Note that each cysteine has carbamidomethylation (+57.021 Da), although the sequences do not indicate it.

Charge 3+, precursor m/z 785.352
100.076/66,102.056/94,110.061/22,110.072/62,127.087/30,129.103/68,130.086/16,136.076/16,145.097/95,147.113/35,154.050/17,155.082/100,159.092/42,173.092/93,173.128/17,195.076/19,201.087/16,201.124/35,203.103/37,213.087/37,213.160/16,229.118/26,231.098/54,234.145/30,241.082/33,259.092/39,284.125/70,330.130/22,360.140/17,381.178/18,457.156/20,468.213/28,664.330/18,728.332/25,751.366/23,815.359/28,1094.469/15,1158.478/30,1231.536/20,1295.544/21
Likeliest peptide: ATEETDIVSLHNNDSPYSM(+15.99)SK [0.90]
Calculated mass: 2353.0380 Da; Explained intensity: 83%; Bond coverage: 9 of 20; Organism: Bordetella bronchiseptica; Observed mass: 2353.034 Da
Assignments: 147.113 = y1; 234.145 = y2; 381.178 = y3; 468.213 = y4; 728.332 = y6; 815.359 = y7; 1158.478 = y10; 1295.544 = y11; 173.092 = b2; 129.103 = y1-H2O; 130.086 = y1-NH3; 664.330 = y6-CH4SO; 751.366 = y7-CH4SO; 1094.469 = y10-CH4SO; 1231.536 = y11-CH4SO; 155.082 = b2-H2O; 284.125 = b3-H2O; 145.097 = a2; 173.128 = int SL-CO; 201.124 = int SL; 203.103 = int TE-CO; 213.087 = int TE-H2O; 213.160 = int IV; 229.118 = int DI; 231.098 = int TE; 241.082 = int EE-H2O; 259.092 = int EE; 360.140 = int TEE; 102.056 = imm E; 110.072 = imm H; 136.076 = imm Y

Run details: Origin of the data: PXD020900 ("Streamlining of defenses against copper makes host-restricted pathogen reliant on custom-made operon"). The sample comes from Bordetella bronchiseptica. Sample details: material: cells; medium: Stainer-Scholte medium. Proteins were digested with trypsin. For these measurements the instrument was Q Exactive.